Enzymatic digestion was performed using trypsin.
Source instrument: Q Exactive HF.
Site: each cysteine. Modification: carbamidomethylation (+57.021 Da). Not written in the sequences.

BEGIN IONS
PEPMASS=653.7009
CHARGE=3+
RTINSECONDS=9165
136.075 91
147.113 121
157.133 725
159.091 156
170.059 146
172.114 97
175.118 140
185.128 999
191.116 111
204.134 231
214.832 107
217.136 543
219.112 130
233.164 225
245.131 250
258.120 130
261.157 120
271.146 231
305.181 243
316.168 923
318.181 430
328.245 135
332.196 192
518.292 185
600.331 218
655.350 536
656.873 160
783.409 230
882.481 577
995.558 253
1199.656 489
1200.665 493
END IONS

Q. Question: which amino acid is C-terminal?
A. K (lysine).

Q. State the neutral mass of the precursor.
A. 1958.081 Da; that is (m/z − 1.00728) times 3.

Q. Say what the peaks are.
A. 147.113 is y_1 +K; 204.134 is y_2 +G; 305.181 is y_3 +T; 518.292 is y_5 +NV; 655.350 is y_6 +H; 783.409 is y_7 +Q; 882.481 is y_8 +V; 995.558 is y_9 +I; 1199.656 is y_11 +GF; 600.331 is y_11^2; 656.873 is y_12^2 +L; 185.128 is b_2 +LA; 316.168 is b_3 +M; 157.133 is a_2; 191.116 is int AF-CO; 217.136 is int ML-CO; 219.112 is int AF; 233.164 is int FL-CO; 245.131 is int ML; 261.157 is int FL; 318.181 is int FLG; 332.196 is int LAF; 1200.665 is y_11 13C

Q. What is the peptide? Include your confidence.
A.
1. LAMLAFLGFIVQHNVTGK - 99%